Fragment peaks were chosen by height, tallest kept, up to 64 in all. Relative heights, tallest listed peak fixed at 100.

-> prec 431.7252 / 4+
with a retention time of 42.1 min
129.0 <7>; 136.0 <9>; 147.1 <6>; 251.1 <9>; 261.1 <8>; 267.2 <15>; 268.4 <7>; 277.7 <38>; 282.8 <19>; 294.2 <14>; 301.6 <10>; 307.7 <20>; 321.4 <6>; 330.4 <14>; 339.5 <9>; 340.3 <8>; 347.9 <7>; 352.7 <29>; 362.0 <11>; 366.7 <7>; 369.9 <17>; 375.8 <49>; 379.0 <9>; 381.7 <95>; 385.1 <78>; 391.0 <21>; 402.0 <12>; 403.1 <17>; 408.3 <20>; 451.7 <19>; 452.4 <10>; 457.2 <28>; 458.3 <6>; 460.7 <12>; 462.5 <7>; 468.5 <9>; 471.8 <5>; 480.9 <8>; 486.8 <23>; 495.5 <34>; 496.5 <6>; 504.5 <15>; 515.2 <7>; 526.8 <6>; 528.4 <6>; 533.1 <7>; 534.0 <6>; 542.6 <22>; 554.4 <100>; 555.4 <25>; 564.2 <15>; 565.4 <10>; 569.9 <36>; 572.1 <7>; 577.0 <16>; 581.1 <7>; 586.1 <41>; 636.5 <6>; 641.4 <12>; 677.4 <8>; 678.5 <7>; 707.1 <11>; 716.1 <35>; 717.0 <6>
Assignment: QRPAEIKD(-h2o)YSPYFK
Estimated probability: 0.65
Other possibilities: QRPAE(-h2o)IKDYSPYFK (prob. 0.20); other (prob. 0.15)
Protein match: Keratin, type I cytoskeletal 14 (KRT14, P02533)
Protein positions: 154-167
Precursor neutral mass: 1722.872 Da
Identified fragments (first sequence): y4 at 554.4, y9+++ at 381.7, b10++ at 586.1, y4++ at 277.7, b12++ at 716.1, y3 at 457.2, y4 13C at 555.4, b9++ at 542.6, b10-H2O++ at 577.0, b2-H2O at 267.2, y2 at 294.2, b8++ at 460.7, y5 at 641.4, b12-H2O++ at 707.1, Y immonium at 136.0, y12+++ at 480.9, b6-H2O at 677.4, y8++ at 515.2, y10++ at 636.5, y3 13C at 458.3, y5++ at 321.4, y1 at 147.1

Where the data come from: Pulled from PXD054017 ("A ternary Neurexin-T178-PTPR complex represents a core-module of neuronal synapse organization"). Organisms in this study: Mus musculus and Rattus norvegicus. The sample: material: brain membrane fraction; genotype: HA-NLGN1 knock-in; treatment: affinity purification with anti-HA-NLGN1; method: Orbitrap Elite, CID top10. Digest: trypsin. Expect fragment mass errors of up to 0.5 m/z.